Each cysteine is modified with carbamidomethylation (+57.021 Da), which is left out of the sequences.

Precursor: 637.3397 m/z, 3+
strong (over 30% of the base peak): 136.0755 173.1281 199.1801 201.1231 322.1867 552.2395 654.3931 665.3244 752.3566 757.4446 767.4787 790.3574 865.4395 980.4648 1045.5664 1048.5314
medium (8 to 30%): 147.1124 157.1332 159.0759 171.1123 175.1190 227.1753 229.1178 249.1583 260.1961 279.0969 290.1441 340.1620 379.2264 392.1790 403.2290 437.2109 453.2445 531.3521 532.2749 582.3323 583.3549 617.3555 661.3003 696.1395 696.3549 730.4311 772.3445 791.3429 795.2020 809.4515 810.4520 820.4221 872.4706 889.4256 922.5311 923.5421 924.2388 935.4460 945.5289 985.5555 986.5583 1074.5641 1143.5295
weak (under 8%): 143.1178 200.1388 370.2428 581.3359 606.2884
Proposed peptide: AKGLGGVAIYDLSLDDFR
Assignment confidence: confident
PTMs: none
Molecular formula: C86H136N22O27
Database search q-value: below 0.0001
Stretches of unproven order: A1-K2, G3-L4, G5-V7
Identified fragments: [(136.08, "immonium Y"), (143.12, "int GL-CO"), (171.11, "int GL"), (173.13, "int LS-CO"), (175.12, "y1"), (200.14, "b2"), (201.12, "int LS"), (279.10, "int YD"), (322.19, "y2"), (370.24, "b4"), (392.18, "int IYD"), (437.21, "y3"), (552.24, "y4"), (583.35, "b7"), (654.39, "b8"), (665.32, "y5"), (752.36, "y6"), (767.48, "b9"), (865.44, "y7"), (980.46, "y8"), (1045.57, "b11"), (1143.53, "y9")]
Further peaks fit a co-eluting peptide: DIKPQNLLLDPETGILK, charge 3, m/z 636.37; its peaks: y1 147.11, b2 229.12, y2 260.20, y5 531.35, y7 757.44, b7 809.45, y8 872.47, b8 922.53, y9 985.56

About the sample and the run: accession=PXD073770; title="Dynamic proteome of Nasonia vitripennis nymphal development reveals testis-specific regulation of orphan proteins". The sample was sourced from Nasonia vitripennis. The digest was prepared with trypsin. The mass spectrometer was Q Exactive HF.